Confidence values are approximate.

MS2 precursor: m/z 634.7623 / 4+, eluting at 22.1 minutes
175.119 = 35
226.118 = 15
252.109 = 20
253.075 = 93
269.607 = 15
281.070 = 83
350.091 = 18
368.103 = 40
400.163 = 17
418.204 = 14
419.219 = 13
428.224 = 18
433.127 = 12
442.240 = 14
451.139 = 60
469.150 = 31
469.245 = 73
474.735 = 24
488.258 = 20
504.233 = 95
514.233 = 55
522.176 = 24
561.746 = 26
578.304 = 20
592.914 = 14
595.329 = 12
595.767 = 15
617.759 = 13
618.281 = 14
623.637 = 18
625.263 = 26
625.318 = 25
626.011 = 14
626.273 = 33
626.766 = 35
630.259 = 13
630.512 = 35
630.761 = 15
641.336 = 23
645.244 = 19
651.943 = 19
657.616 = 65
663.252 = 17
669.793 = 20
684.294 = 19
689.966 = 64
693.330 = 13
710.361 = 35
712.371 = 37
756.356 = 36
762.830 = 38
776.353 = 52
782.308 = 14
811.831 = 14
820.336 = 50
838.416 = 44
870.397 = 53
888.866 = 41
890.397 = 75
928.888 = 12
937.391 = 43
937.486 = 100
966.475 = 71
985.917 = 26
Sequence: C[+39.9949]HSTPPPHDADSSHHNGTAEQDR
ID confidence: likely
Neutral mass: 2535.020 Da
Peak assignments:
m/z 253.075: a2
m/z 281.070: b2
m/z 890.397: y8
m/z 657.616: y18^3
m/z 689.966: y19^3
m/z 451.139: b4-H2O
m/z 514.233: y9^2
m/z 776.353: y7
m/z 820.336: y15^2
m/z 937.391: y17^2
m/z 888.866: y16^2
m/z 368.103: b3
m/z 762.830: y14^2
m/z 630.512: p-NH3^4
m/z 175.119: y1
m/z 626.273: y11^2
m/z 469.150: b4
m/z 625.263: y17^3
m/z 985.917: y18^2
m/z 252.109: int. HN
m/z 669.793: y12^2
m/z 645.244: b6-H2O
m/z 350.091: b3-H2O
m/z 663.252: b6
m/z 630.761: p-NH3^4+i
m/z 592.914: y16^3
m/z 618.281: y5
m/z 811.831: y15-NH3^2
m/z 418.204: y3
m/z 617.759: y11-NH3^2
m/z 630.259: p-H2O^4
m/z 928.888: y17-NH3^2

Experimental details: Proteins were cut into peptides with trypsin. Analysis was carried out on Orbitrap Fusion.